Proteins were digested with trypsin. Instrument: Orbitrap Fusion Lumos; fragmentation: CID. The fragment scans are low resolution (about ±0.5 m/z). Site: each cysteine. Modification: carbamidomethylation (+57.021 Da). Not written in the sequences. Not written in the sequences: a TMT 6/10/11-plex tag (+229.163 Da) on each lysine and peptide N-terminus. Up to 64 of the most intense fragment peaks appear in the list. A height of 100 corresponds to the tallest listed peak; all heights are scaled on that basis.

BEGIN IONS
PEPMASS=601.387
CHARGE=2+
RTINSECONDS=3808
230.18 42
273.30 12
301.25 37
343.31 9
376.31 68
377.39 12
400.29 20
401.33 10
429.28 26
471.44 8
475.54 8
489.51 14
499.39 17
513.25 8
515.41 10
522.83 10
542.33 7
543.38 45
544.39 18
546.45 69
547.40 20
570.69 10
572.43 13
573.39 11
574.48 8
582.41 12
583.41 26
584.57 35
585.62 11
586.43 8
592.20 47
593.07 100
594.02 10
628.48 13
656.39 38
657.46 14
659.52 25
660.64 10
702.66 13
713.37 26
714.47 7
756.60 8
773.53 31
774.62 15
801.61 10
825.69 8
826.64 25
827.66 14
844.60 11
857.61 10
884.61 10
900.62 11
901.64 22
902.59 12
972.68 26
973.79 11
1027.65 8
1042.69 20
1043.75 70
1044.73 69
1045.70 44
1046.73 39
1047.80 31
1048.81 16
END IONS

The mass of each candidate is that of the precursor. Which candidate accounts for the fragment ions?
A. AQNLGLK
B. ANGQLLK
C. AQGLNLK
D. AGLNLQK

(A)

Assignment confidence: 0.99
Marked peaks:
a1: 273.30
b1: 301.25
y1: 376.31
y1 M+1: 377.39
b2: 429.28
y2-H2O: 471.44
y2: 489.51
a3: 515.41
b3: 543.38
b3 M+1: 544.39
y3: 546.45
y3 M+1: 547.40
parent-H2O(2+): 592.20
a4: 628.48
b4: 656.39
b4 M+1: 657.46
y4: 659.52
y4 M+1: 660.64
b5: 713.37
b5 M+1: 714.47
y5: 773.53
y5 M+1: 774.62
b6: 826.64
b6 M+1: 827.66
y6-NH3: 884.61
y6: 901.64
y6 M+1: 902.59